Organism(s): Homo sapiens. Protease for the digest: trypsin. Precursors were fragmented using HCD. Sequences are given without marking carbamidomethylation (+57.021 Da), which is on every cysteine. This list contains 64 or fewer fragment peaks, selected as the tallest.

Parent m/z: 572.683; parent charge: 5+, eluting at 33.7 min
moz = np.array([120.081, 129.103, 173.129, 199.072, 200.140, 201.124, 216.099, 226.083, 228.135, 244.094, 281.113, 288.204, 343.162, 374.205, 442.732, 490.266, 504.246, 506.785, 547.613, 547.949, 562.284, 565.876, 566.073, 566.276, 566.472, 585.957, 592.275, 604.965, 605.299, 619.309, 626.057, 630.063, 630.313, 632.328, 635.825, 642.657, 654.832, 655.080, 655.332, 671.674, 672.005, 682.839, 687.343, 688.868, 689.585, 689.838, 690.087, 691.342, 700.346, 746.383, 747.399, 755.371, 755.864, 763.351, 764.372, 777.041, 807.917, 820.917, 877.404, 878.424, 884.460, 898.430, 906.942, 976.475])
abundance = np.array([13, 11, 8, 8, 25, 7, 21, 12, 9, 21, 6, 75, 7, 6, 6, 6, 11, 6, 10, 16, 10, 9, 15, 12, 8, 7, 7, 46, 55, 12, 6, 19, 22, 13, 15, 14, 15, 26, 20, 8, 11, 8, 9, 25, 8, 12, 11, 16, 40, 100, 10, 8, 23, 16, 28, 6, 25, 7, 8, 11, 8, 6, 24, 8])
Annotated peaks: 288.204 y2 +LR, 490.266 y4 +SD, 619.309 y5 +E, 747.399 y6 +K, 374.205 y6²⁺, 884.460 y7 +H, 442.732 y7²⁺, 506.785 y8²⁺ +K, 635.825 y10²⁺ +EE, 700.346 y11²⁺ +E, 764.372 y12²⁺ +Q, 820.917 y13²⁺ +L, 547.613 y13³⁺, 878.424 y14²⁺ +D, 585.957 y14³⁺, 906.942 y15²⁺ +G, 604.965 y15³⁺, 642.657 y16³⁺ +I, 671.674 y17³⁺ +S, 244.094 b2 +NE, 343.162 b3 +V, 691.342 y11-H2O²⁺, 755.371 y12-H2O²⁺, 755.864 y12-NH3²⁺, 898.430 y15-NH3²⁺, 226.083 b2-H2O, 216.099 a2, 173.129 internal SI-CO, 201.124 internal SI, 120.081 imm(F), 547.949 y13³⁺ isotope, 605.299 y15³⁺ isotope, 672.005 y17³⁺ isotope
Proposed sequence: NEVNDKFSIGDLQEEEKHKESDLR - 0.99
Modified residues: none
Chemical formula: C120H191N35O46
Calculated monoisotopic mass: 2858.3682 Da
Intensity explained: 54%
From protein: MAP3K12-binding inhibitory protein 1 (MBIP, Q9NS73)
Position in protein: 113-136
Organism: Homo sapiens
Measured neutral mass: 2858.379 Da